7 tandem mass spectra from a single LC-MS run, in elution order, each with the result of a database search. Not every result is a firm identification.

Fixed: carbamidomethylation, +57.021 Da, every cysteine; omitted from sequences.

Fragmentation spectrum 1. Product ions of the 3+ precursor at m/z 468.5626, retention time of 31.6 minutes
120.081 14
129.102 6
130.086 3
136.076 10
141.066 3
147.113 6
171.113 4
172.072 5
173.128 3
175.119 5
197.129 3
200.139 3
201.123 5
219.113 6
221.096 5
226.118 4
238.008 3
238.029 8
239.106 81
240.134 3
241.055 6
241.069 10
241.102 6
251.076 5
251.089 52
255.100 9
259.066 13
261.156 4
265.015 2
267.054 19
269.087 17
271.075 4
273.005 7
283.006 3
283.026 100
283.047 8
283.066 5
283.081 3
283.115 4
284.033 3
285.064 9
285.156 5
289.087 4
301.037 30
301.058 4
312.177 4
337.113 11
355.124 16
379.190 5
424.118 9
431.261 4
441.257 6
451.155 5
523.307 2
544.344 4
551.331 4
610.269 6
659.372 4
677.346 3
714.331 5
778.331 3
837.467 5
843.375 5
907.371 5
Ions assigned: 120.081 [Imm-F], 171.113 [b2], 175.119 [y1], 285.156 [b3], 312.177 [y2], 714.331 [y6-64], 778.331 [y6], 843.375 [y7-64], 907.371 [y7]
Matches:
1. LGNLVEGM[Oxidation]DFHR | 55%
Precursor neutral mass: 1402.666 Da

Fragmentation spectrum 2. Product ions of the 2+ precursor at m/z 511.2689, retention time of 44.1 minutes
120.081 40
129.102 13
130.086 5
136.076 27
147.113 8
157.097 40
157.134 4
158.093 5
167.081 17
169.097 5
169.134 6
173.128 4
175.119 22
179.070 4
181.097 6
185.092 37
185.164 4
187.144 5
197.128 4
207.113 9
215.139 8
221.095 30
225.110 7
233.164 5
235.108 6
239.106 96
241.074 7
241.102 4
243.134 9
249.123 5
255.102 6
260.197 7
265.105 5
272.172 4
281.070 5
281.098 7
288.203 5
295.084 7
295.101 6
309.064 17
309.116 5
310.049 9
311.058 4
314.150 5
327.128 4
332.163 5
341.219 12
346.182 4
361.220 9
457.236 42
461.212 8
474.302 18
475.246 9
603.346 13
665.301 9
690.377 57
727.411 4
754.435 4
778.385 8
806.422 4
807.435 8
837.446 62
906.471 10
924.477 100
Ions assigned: 120.081 [Imm-F], 157.097 [a2], 158.093 [y1-17], 167.081 [b2-18], 175.119 [y1], 185.092 [b2], 207.113 [int(SF-28)], 215.139 [int(EL-28)], 235.108 [int(SF)], 243.134 [int(EL)], 314.150 [b3-18], 332.163 [b3], 361.220 [y3], 474.302 [y4], 603.346 [y5], 690.377 [y6], 837.446 [y7], 906.471 [y8-18], 924.477 [y8]
Matches:
1. PSFSELVSR | 99%
Modified residues: none
Chemical formula: C45H72N12O15
Intensity explained: 51%
Cleavages seen: 7 of 8
Precursor neutral mass: 1020.523 Da

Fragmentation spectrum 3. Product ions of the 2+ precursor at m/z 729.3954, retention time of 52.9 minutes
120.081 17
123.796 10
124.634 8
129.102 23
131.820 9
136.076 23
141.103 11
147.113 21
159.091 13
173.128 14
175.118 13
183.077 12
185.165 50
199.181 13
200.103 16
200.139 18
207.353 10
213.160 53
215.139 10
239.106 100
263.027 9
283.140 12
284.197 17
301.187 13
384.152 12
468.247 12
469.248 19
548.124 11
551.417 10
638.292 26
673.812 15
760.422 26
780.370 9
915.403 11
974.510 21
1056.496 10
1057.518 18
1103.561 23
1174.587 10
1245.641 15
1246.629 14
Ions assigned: 129.102 [y1-18], 147.113 [y1], 185.165 [a2], 200.139 [y2-18], 213.160 [b2], 284.197 [b3], 760.422 [y7], 974.510 [y9], 1103.561 [y10], 1174.587 [y11], 1245.641 [y12]
Matches:
1. LVAAEDVSDNIIAK | 90%
Modified residues: none
Chemical formula: C63H108N16O23
Intensity explained: 36%
Cleavages seen: 6 of 13
Precursor neutral mass: 1456.776 Da

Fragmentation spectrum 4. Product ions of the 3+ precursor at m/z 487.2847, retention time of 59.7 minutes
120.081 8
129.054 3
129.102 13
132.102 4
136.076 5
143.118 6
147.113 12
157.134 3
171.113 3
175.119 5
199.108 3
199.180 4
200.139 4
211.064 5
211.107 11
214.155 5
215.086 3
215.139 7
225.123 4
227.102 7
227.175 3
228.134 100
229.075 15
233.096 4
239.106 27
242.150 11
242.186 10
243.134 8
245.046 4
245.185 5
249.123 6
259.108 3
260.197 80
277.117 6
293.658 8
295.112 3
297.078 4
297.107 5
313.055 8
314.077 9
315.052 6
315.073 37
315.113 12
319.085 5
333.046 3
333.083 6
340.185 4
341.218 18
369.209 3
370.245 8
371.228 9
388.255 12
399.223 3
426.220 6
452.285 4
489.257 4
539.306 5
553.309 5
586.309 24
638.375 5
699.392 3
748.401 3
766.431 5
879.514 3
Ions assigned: 175.119 [y1], 214.155 [a2], 225.123 [b2-17], 242.150 [b2], 369.209 [y9^3+], 426.220 [y3], 452.285 [b4], 539.306 [y4], 553.309 [y9^2+], 638.375 [y5], 766.431 [y6], 879.514 [y7]
Matches:
1. QLLPELQVIHNR | 90%
Modified residues: none
Chemical formula: C65H110N20O18
Intensity explained: 9%
Cleavages seen: 9 of 11
Precursor neutral mass: 1458.832 Da

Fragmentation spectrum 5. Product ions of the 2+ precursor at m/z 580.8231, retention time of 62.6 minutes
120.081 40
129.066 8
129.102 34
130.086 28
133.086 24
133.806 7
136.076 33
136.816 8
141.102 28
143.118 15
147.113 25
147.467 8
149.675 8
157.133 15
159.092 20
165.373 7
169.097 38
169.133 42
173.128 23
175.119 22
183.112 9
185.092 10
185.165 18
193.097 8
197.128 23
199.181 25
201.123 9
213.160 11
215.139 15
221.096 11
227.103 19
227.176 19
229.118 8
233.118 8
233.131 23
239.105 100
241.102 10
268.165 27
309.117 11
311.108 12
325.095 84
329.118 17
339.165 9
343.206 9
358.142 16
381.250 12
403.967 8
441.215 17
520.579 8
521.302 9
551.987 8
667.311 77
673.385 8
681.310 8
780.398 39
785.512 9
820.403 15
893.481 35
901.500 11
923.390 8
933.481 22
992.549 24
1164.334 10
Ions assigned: 129.102 [y1-18], 130.086 [y1-17], 136.076 [Imm-Y], 141.102 [a2], 147.113 [y1], 169.097 [b2], 268.165 [b3], 358.142 [int(PEM)], 381.250 [b4], 441.215 [y3], 667.311 [y5], 780.398 [y6], 893.481 [y7], 992.549 [y8]
Matches:
1. APVILPEMYK | 99%
Modified residues: none
Chemical formula: C55H89N11O14S
Intensity explained: 34%
Cleavages seen: 6 of 9
Precursor neutral mass: 1159.632 Da

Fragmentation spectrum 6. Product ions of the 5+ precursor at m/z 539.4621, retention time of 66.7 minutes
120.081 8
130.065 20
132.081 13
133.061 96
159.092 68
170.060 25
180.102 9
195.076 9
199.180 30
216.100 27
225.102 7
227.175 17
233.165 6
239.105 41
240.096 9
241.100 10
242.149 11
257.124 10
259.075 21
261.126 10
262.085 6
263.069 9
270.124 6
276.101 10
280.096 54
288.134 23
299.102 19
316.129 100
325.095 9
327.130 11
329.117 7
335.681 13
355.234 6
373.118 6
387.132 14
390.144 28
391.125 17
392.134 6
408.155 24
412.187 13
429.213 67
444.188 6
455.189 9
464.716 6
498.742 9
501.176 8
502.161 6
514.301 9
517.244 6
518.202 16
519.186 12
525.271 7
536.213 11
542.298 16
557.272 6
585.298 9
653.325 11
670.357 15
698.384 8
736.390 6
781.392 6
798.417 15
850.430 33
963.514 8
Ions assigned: 120.081 [Imm-F], 159.092 [Imm-W], 288.134 [a2], 316.129 [b2], 355.234 [int(LLQ)], 429.213 [b3], 514.301 [a4], 542.298 [b4], 653.325 [b5-17], 670.357 [b5], 781.392 [b6-17], 798.417 [b6]
Matches:
1. WELLQQVDTSTRTHNLEPYFES | 60%
Precursor neutral mass: 2692.274 Da

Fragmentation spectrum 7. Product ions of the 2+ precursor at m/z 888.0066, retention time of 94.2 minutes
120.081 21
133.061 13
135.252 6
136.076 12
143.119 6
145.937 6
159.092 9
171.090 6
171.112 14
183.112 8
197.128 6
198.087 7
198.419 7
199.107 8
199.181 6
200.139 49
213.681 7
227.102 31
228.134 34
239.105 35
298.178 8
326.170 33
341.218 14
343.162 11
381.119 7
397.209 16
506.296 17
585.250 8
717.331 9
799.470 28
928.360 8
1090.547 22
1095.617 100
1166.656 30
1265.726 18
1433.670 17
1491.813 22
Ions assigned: 143.119 [a2], 171.112 [b2], 326.170 [int(PEV)], 397.209 [int(PEVA)], 799.470 [y7], 1095.617 [y10], 1166.656 [y11], 1265.726 [y12], 1491.813 [y14]
Matches:
1. VALPEVAPAQPLTEALR | 90%
Modified residues: none
Chemical formula: C80H135N21O24
Intensity explained: 41%
Cleavages seen: 6 of 16
Precursor neutral mass: 1773.999 Da

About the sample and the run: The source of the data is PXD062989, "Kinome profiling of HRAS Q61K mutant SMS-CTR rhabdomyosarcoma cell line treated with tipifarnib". The sample is from Homo sapiens. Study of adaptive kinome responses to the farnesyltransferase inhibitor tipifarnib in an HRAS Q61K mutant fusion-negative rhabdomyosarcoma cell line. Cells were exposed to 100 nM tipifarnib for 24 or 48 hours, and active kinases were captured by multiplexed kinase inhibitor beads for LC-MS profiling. Recorded for this sample: strain: SMS-CTR; material: rhabdomyosarcoma cell line; genotype: HRAS Q61K mutant; extract: multiplexed kinase inhibitor bead enrichment. The proteins had been digested by trypsin. Instrument used: Q Exactive HF. Fragmentation used: HCD.